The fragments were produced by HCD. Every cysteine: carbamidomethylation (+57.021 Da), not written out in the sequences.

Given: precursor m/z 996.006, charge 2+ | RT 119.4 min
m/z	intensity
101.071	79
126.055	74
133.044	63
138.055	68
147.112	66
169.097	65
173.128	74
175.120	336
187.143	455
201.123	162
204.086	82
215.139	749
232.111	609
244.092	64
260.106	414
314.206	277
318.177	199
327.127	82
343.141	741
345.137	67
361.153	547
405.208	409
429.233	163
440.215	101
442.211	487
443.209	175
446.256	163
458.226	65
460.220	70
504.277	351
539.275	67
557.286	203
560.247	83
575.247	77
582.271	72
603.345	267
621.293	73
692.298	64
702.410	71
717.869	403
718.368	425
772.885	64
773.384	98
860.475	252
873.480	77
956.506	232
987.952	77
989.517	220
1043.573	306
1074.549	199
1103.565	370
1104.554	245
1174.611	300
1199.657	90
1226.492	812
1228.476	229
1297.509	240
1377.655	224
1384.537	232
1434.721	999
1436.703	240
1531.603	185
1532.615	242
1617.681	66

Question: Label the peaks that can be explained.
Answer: 175.12 = y1+ +R, 405.21 = y3+ +TE, 504.28 = y4+ +V, 603.35 = y5+ +V, 702.41 = y6+ +V, 860.48 = y8+ +GT, 989.52 = y9+ +E, 1103.57 = y10+ +N, 1174.61 = y11+ +A, 1434.72 = y13+ +PY, 717.87 = y13++, 215.14 = b2+ +TL, 314.21 = b3+ +V, 429.23 = b4+ +D, 557.29 = b5+ +Q, 772.89 = y14-H2O++, 773.38 = y14-NH3++, 539.28 = b5-H2O+, 187.14 = a2+, 173.13 = TV-CO internal, 201.12 = TV internal, 244.09 = DQ internal, 440.22 = VDQP internal, 460.22 = QPYA internal, 575.25 = PYANE internal, 101.07 = imm Q, 718.37 = y13++ isotope

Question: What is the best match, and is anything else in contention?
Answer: TLVDQPYANEGTVVVTER - 99%